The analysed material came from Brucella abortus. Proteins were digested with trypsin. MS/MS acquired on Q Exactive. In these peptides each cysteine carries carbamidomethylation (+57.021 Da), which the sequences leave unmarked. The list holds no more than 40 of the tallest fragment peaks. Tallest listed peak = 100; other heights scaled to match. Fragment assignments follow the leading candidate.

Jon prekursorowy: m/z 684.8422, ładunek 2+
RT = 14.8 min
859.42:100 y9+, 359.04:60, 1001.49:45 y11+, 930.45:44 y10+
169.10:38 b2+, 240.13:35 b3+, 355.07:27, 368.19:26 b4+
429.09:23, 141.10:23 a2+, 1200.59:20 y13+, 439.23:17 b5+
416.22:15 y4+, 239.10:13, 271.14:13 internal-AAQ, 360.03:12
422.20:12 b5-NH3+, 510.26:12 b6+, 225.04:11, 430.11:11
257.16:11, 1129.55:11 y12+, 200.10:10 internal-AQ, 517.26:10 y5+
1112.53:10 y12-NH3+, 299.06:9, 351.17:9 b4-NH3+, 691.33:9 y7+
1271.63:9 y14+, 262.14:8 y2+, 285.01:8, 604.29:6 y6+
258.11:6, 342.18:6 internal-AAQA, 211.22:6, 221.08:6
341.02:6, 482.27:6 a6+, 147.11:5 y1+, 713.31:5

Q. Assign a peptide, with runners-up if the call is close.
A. PAAQAAPASSTGPDK
Confidence in the match: confident